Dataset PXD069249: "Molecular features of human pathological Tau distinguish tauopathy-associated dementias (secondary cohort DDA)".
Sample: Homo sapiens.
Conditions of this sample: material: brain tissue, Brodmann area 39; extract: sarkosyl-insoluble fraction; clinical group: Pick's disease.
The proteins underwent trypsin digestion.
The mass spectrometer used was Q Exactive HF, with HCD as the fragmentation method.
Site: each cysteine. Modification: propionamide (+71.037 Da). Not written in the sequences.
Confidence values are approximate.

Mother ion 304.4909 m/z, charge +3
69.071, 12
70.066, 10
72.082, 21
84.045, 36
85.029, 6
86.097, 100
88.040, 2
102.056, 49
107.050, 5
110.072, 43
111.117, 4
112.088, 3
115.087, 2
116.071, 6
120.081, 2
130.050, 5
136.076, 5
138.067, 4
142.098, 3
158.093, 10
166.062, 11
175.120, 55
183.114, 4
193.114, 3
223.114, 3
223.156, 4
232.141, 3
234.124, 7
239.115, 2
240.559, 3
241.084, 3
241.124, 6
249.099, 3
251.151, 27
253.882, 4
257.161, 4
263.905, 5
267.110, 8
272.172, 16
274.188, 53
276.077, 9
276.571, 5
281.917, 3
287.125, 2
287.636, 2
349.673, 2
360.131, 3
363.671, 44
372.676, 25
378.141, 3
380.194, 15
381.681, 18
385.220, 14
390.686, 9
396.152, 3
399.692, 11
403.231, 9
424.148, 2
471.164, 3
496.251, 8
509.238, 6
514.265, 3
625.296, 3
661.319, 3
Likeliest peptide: IHEEEVR
Certainty: 0.99
Lower-ranked matches: none close
Modified residues: none; Molecular formula: C38H62N12O14; Theoretical neutral mass: 910.4508 Da; Explained intensity: 66%; Bonds covered: 6 of 6; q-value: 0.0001; Protein match: Glial fibrillary acidic protein (GFAP, P14136); Species: Homo sapiens; Residues the ladder does not order: none
Annotation:
imm V: 72.082
imm E-H2O: 84.045
imm L/I: 86.097
imm E: 102.056
imm H: 110.072
imm R-NH3: 112.088
y(1)-NH3: 158.093
y(1): 175.120
y(3)-H2O 2+: 193.114
a(2): 223.156
internal-HE-CO: 239.115
internal-HE-H2O: 249.099
b(2): 251.151
y(2)-NH3: 257.161
internal-HE: 267.110
y(2): 274.188
internal-HEE-H2O: 378.141
b(3): 380.194
y(3)-H2O: 385.220
y(6)-H2O 2+: 390.686
internal-HEE: 396.152
y(6) 2+: 399.692
y(3): 403.231
b(4): 509.238
y(4)-H2O: 514.265
y(5): 661.319